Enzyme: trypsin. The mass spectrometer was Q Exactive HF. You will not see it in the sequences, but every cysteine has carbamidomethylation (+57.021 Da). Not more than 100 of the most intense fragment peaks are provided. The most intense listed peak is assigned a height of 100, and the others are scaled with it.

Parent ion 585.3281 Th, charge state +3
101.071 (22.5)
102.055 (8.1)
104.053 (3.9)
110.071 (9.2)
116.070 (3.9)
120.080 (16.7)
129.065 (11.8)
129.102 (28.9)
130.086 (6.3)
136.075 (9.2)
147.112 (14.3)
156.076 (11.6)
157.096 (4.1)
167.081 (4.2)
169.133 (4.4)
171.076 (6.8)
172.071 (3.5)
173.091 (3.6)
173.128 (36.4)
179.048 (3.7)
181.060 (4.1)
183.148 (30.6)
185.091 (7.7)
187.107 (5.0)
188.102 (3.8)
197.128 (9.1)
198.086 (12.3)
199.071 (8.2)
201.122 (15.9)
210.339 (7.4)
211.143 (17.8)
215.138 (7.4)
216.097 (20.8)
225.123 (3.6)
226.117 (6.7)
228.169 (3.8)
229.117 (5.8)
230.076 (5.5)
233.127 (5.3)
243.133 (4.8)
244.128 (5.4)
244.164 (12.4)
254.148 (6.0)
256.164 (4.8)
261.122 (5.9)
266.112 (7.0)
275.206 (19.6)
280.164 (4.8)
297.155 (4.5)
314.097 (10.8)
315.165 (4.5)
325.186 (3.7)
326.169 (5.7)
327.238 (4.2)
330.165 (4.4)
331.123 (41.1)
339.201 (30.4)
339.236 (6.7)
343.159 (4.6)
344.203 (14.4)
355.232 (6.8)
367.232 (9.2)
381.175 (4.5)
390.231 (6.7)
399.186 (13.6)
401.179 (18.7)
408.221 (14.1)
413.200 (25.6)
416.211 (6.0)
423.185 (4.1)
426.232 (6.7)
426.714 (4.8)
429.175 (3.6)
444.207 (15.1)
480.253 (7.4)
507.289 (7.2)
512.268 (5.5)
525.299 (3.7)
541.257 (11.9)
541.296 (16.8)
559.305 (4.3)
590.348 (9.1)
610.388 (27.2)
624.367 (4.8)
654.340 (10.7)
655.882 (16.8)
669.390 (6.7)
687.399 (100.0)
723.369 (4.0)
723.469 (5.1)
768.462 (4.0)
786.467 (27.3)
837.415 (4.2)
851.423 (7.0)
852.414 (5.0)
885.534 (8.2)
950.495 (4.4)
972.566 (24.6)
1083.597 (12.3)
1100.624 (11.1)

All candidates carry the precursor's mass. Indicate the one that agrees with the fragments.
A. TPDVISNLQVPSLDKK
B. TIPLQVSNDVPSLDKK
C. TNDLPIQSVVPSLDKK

The answer is TNDLPIQSVVPSLDKK, option C.

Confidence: 0.99
Annotated peaks: 101.071 -> immonium Q; 129.102 -> y1-H2O; 130.086 -> y1-NH3; 147.112 -> y1; 157.096 -> internal PS-CO; 167.081 -> internal PS-H2O; 169.133 -> internal VP-CO; 173.128 -> internal SL-CO; 183.148 -> internal LP-CO; 185.091 -> internal PS; 187.107 -> y3-NH3(2+); 188.102 -> a2; 197.128 -> internal VP; 198.086 -> b2-H2O; 199.071 -> b2-NH3; 201.122 -> internal SL; 211.143 -> internal LP; 216.097 -> b2; 229.117 -> internal DL; 230.076 -> internal ND; 244.128 -> internal DK; 275.206 -> y2; 297.155 -> internal QSV-H2O; 314.097 -> b3-NH3; 315.165 -> internal QSV; 326.169 -> internal DLP; 331.123 -> b3; 339.201 -> internal PIQ; 343.159 -> internal NDL; 344.203 -> y6(2+); 390.231 -> y3; 413.200 -> internal PSLD; 416.211 -> a4; 426.232 -> internal PIQS; 444.207 -> b4; 525.299 -> internal PIQSV; 541.257 -> b5; 541.296 -> internal PSLDK; 590.348 -> y5; 624.367 -> internal PIQSVV; 654.340 -> b6; 655.882 -> y12(2+); 669.390 -> y6-H2O; 687.399 -> y6; 768.462 -> y7-H2O; 786.467 -> y7; 851.423 -> b8-H2O; 885.534 -> y8; 950.495 -> b9-H2O; 972.566 -> y9; 1083.597 -> y10-NH3; 1100.624 -> y10